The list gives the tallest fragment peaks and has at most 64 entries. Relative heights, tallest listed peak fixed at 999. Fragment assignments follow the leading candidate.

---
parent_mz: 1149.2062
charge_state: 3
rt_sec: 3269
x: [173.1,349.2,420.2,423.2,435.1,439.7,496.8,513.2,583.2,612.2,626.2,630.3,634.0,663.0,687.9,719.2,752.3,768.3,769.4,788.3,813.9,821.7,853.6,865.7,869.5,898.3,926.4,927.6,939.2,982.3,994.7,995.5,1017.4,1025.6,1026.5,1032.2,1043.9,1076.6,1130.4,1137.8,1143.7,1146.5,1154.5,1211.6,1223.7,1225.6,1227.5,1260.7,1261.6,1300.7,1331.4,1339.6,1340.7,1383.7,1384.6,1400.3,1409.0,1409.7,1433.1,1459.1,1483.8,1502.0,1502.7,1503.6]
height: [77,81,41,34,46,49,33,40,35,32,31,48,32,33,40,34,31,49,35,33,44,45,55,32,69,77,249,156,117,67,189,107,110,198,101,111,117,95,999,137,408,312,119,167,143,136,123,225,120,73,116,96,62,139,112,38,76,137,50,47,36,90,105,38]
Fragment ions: 349.2 = y_3 +TTK | 420.2 = y_4 +A | 583.2 = y_5 +Y | 768.3 = y_7 +GQ | 869.5 = y_8 +T | 435.1 = y_8 2+ | 926.4 = y_9 +G | 1025.6 = y_10 +V | 1154.5 = y_11 +E | 1225.6 = y_12 +A | 1383.7 = y_14 +SA | 1300.7 = y_24 2+ | 1502.0 = y_28 2+ | 630.3 = b_7 | 1502.7 = b_14 | 939.2 = b_17 2+ +MKD | 982.3 = b_18 2+ +S | 1032.2 = b_19 2+ +V | 1146.5 = b_22 2+ +SAA | 1260.7 = b_24 2+ +EV | 1137.8 = b_22-H2O 2+ | 173.1 = a_2 | 1339.6 = b_13 or b_26 2+ | 927.6 = y_9 13C | 1026.5 = y_10 13C | 1384.6 = y_14 13C | 1503.6 = b_14 13C
First choice: SLDGASVSENHEIYMKDSVSAAEVGTGQYATTK
ID confidence: 99%
Chemical formula: C145H229N39O56S
Intensity explained: 44%
Cleavages seen: 16 of 32
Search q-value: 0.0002
Residues the ladder does not order: S1-A5, S6-V7, S8-E9, N10-Y14, M15-D17, S20-A21, G27-Q28, T31-K33

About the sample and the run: Species: Mus musculus. Sample details: strain: Swiss; material: brain synaptic membrane fraction; time: postnatal day 15; extract: immunoprecipitation, on-bead tryptic digest. Cleaved with trypsin. The mass spectrometer used was Orbitrap Fusion Lumos, with HCD as the fragmentation method. Low-resolution MS/MS; allow 0.5 m/z on fragment masses.